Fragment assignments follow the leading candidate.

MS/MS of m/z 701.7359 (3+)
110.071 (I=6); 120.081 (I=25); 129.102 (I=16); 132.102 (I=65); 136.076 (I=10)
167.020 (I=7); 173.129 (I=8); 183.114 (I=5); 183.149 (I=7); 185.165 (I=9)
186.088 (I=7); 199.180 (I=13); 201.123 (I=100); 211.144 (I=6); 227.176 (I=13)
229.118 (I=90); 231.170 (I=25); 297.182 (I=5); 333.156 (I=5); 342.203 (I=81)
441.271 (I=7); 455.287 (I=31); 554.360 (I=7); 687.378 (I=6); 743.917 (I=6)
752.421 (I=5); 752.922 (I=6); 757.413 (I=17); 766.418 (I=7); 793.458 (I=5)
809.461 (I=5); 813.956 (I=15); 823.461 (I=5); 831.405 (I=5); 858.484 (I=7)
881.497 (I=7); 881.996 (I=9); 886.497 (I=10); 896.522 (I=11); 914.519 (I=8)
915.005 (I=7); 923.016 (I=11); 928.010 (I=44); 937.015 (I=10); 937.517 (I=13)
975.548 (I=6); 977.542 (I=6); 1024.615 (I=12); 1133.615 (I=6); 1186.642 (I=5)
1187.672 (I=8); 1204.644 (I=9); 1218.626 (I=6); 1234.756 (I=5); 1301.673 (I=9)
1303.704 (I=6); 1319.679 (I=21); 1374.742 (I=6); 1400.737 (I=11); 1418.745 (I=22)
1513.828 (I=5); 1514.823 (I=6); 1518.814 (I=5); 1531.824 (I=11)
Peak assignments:
132.102	y1
231.170	y2
881.497	y16++
229.118	b2
342.203	b3
455.287	b4
554.360	b5
896.522	b8
1024.615	b9
1234.756	b11
793.458	b14++
886.497	b16++
937.015	b17++
1531.824	y14-H2O
766.418	y14-H2O++
928.010	b17-H2O++
977.542	b18-H2O++
201.123	a2
183.149	int. PL-CO
199.180	int. LI-CO
211.144	int. PL
227.176	int. LI
441.271	int. ILVD
120.081	immonium F
881.996	y16++ isotope
937.517	b17++ isotope
Assignment: DLILVDARKPLFFGEGTVL [0.99]
PTMs: none
Chemical formula: C99H159N23O27
Calculated mass: 2102.1776 Da
Error: +3.9 ppm
Explained intensity: 66%
Backbone bonds with an ion: 11 of 18
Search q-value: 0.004
Source protein: Cytosolic purine 5'-nucleotidase (NT5C2, P49902)
Species: Homo sapiens

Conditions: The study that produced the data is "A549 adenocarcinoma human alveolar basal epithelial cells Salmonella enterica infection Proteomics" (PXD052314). The study covers Escherichia coli and Homo sapiens. Recorded for this sample: strain: A549; material: cells. Protease treatment was omitted before the peptides were measured. Setup: Orbitrap Exploris 480, HCD.